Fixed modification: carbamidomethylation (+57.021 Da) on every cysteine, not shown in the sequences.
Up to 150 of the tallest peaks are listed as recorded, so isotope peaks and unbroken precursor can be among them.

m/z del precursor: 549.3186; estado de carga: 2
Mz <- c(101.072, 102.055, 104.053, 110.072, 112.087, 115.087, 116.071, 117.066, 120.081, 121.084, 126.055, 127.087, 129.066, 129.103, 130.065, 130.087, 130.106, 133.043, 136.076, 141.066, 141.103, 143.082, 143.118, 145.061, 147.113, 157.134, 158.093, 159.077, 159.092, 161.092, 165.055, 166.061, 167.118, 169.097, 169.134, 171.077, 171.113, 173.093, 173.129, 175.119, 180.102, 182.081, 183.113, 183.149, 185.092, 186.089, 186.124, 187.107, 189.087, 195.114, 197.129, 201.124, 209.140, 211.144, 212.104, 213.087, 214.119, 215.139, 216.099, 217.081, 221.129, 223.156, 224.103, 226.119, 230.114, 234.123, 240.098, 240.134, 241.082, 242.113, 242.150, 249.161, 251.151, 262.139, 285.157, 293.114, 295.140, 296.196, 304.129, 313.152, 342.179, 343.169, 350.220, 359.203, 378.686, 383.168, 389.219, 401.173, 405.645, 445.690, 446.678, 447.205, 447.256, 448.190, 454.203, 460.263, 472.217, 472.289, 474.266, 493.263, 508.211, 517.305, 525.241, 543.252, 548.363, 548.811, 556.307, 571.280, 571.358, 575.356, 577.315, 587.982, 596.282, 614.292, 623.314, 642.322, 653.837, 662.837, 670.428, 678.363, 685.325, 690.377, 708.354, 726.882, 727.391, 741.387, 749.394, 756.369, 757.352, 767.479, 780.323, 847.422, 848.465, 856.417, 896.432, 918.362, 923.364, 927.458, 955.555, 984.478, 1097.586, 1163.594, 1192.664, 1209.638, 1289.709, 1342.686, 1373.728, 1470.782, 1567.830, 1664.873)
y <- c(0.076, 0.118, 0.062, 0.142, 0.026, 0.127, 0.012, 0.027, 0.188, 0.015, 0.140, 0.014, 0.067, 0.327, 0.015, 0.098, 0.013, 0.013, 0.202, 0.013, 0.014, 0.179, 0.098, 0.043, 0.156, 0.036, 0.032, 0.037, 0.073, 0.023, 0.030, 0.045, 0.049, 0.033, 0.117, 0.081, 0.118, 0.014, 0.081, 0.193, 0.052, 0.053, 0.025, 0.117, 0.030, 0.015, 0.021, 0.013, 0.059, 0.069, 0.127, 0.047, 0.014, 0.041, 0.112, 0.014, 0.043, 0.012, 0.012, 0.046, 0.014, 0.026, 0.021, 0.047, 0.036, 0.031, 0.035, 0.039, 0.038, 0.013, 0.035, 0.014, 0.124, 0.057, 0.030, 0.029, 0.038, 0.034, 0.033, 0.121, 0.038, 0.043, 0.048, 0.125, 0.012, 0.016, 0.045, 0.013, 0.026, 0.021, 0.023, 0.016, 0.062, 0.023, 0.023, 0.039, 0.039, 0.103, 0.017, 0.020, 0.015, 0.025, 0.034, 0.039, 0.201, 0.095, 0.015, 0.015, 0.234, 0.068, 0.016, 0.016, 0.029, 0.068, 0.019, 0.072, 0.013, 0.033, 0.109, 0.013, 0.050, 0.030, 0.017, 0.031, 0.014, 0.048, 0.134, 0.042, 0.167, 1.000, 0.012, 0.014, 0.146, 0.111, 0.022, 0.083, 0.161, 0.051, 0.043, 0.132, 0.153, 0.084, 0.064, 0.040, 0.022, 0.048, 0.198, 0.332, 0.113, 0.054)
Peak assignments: 175.119 y_1, 359.203 y_3, 472.289 y_4, 571.358 y_5, 670.428 y_6, 767.479 y_7, 955.555 y_9, 143.082 b_2, 230.114 b_3, 158.093 y_1-17, 342.179 y_3-17, 212.104 b_3-18, 313.152 b_4-18, 115.087 a_2, 296.196 PVV internal, 112.087 imm. R-17
Suggested sequence: AASTPVVLPSR, probability 0.99
Precursor mass error: -1.3 ppm | Explained intensity: 25% | Backbone bonds with an ion: 8 of 10 | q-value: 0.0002 | Protein's organism: Trypanosoma brucei | Neutral mass: 1096.623 Da

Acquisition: The sample was sourced from Trypanosoma brucei. Digest: trypsin. Mass spectrometer used: Q Exactive. These are deconvoluted peaks, so an ion of higher charge, the precursor included, can appear at its 1+ m/z.